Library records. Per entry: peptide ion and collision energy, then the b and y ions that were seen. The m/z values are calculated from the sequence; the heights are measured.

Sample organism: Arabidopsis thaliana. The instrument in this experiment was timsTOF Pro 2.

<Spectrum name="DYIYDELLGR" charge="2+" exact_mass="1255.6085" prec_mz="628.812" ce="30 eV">
<mz>279.098 458.309 587.351 702.378 799.314 865.441 978.525</mz>
<int>999 647 719 416 599 767 431</int>
<ion>"b2" "y4" "y5" "y6" "b6" "y7" "y8"</ion>
</Spectrum>

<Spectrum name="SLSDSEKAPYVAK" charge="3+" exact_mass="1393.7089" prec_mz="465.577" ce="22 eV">
<mz>480.282 577.334 597.804 648.372 776.466 992.541</mz>
<int>273 315 999 361 350 211</int>
<ion>"y4" "y5" "y11++" "y6" "y7" "y9"</ion>
</Spectrum>

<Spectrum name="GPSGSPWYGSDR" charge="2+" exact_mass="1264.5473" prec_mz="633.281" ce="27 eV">
<mz>386.167 434.199 597.263 880.395 967.427 1091.443 1111.480</mz>
<int>66 999 496 700 576 510 613</int>
<ion>"b5" "y4" "y5" "y7" "y8" "b11" "y10"</ion>
</Spectrum>

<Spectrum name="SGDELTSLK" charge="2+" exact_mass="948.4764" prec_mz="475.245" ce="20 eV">
<mz>347.229 502.214 561.361 690.403 805.430 862.452</mz>
<int>739 999 94 739 708 739</int>
<ion>"y3" "b5" "y5" "y6" "y7" "y8"</ion>
</Spectrum>

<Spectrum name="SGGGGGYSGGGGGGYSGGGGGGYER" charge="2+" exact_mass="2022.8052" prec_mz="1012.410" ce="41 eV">
<mz>524.246 536.210 794.306 809.354 851.328 896.386 965.371 1059.449 1173.492 1329.509 1344.556 1401.578 1488.610</mz>
<int>882 999 849 674 325 524 366 175 508 566 266 333 516</int>
<ion>"y4" "b7" "b11" "y9" "b12" "y10" "b14" "y11" "y13" "b18" "y16" "y17" "y18"</ion>
</Spectrum>

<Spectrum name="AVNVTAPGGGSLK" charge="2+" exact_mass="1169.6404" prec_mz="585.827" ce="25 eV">
<mz>285.156 384.224 485.272 556.309 615.346 686.383 787.431 886.499 1000.542 1099.611</mz>
<int>999 390 140 702 835 702 765 718 593 515</int>
<ion>"b3" "b4" "b5" "b6" "y7" "y8" "y9" "y10" "y11" "y12"</ion>
</Spectrum>

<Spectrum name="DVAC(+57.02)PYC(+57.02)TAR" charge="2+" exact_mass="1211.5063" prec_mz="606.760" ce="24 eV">
<mz>286.140 347.204 507.234 670.298 706.286 767.350 927.381 998.418</mz>
<int>999 787 605 447 318 855 726 719</int>
<ion>"b3" "y3" "y4" "y5" "b6" "y6" "y7" "y8"</ion>
</Spectrum>

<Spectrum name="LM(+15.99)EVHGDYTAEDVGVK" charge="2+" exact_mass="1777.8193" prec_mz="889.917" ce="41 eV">
<mz>517.298 626.297 646.341 683.318 717.378 798.345 818.425 981.489 1153.537 1389.664</mz>
<int>606 410 999 755 600 274 600 333 565 59</int>
<ion>"y5" "b5" "y6" "b6" "y7" "b7" "y8" "y9" "y11" "y13"</ion>
</Spectrum>

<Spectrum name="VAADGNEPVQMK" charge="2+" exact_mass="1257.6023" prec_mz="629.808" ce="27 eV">
<mz>278.153 357.177 406.212 602.333 657.284 902.440 1017.467 1088.504 1112.504</mz>
<int>957 457 999 906 779 457 779 550 432</int>
<ion>"y2" "b4" "y3" "y5" "b7" "y8" "y9" "y10" "b11"</ion>
</Spectrum>

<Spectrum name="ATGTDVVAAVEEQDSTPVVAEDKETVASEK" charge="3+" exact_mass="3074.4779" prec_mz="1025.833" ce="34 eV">
<mz>434.225 545.257 634.341 644.325 715.362 751.391 763.383 786.399 845.431 885.468 966.973 1006.505 1014.510 1096.016 1145.550 1181.069 1266.122</mz>
<int>389 556 491 529 486 621 103 448 654 373 999 254 481 707 832 654 702</int>
<ion>"y4" "b6" "y6" "b7" "b8" "y14++" "y7" "b9" "y16++" "b10" "y18++" "y9" "b11" "y20++" "y21++" "y22++" "y24++"</ion>
</Spectrum>

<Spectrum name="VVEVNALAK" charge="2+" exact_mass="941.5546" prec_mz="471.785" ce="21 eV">
<mz>402.271 516.314 615.382 744.425 843.493</mz>
<int>491 453 831 999 722</int>
<ion>"y4" "y5" "y6" "y7" "y8"</ion>
</Spectrum>

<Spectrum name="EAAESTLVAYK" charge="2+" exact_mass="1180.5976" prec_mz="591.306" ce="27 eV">
<mz>272.124 381.213 480.282 593.366 694.413 781.445 910.488 981.525 1052.562</mz>
<int>431 999 513 595 519 415 415 486 360</int>
<ion>"b3" "y3" "y4" "y5" "y6" "y7" "y8" "y9" "y10"</ion>
</Spectrum>